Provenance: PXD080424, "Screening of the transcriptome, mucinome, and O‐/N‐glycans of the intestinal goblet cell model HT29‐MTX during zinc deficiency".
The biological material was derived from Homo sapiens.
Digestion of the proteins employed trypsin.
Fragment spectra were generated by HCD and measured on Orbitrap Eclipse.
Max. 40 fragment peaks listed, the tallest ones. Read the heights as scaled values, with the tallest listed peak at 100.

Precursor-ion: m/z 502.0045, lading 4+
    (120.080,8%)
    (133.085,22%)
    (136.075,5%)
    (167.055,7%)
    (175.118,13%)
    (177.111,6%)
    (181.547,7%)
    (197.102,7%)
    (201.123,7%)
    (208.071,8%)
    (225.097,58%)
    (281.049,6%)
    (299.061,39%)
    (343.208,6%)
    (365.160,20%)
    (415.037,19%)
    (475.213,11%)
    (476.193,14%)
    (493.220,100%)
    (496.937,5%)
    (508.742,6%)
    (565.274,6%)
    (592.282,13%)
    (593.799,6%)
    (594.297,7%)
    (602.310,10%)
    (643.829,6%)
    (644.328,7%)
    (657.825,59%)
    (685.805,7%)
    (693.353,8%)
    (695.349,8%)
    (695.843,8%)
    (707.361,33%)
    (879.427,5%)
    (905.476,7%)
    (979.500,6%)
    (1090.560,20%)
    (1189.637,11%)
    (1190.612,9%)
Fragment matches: 175.118 y1 +R | 365.160 y3 +CS | 493.220 y4 +Q | 592.282 y5 +V | 594.297 y16 3+ | 225.097 b2 +SH | 879.427 b8 | 508.742 b9 2+ +H | 593.799 b11 2+ +LG | 657.825 b12 2+ +Q | 707.361 b13 2+ +V | 475.213 y4-H2O | 476.193 y4-NH3 | 197.102 a2 | 201.123 int. SI
Peptide candidates:
1. SHPEVSIEHLGQVVQCSR 99%
Chemical formula: C84H137N27O28S
Monoisotopic mass: 2003.9847 Da
Error: +2.1 ppm
Cleavages seen: 9 of 17
Protein: Mucin-5AC (MUC5AC, P98088)
Precursor neutral mass: 2003.989 Da
Residues whose order the peaks leave open: S1-H2, P3-E8, L10-G11, C16-S17